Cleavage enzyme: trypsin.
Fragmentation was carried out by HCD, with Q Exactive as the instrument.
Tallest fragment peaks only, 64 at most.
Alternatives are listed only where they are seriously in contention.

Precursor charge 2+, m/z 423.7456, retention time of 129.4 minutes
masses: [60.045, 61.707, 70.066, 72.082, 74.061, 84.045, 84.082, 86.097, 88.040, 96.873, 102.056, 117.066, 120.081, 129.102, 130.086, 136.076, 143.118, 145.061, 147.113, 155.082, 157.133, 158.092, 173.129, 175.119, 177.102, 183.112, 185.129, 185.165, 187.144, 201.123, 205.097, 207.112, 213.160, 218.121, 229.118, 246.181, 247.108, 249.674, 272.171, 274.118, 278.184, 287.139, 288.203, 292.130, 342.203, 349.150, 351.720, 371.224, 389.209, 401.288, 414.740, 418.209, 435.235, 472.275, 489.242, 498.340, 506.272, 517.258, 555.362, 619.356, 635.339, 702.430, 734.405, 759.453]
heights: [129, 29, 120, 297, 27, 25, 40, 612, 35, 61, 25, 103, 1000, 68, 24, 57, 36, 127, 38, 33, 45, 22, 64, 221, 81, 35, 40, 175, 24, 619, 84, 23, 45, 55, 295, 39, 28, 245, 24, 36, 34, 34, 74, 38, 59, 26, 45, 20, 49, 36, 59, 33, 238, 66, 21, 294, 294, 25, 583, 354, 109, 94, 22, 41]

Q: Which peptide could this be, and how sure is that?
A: SGFGPLIR, firm

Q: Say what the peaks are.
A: a1+ (60.045) | P immonium (70.066) | L/I immonium (86.097) | a2+ (117.066) | F immonium (120.081) | b2+ (145.061) | internal-GP (155.082) | y1-NH3+ (158.092) | y1+ (175.119) | internal-GF-CO (177.102) | internal-GF (205.097) | y4++ (249.674) | b3-H2O+ (274.118) | y5++ (278.184) | y2+ (288.203) | b3+ (292.130) | b4+ (349.150) | y6++ (351.720) | y3+ (401.288) | p-H2O++ (414.740) | y4+ (498.340) | y5+ (555.362) | y6+ (702.430) | y7+ (759.453)

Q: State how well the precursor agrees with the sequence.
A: We calculate m/z 423.7452, so the error is +0.8 ppm.

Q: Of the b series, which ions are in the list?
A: b2, b3 and b4.

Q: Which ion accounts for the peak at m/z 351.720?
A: Peak m/z 351.720 -> y6++: the last 6 residues (FGPLIR), charge 2+.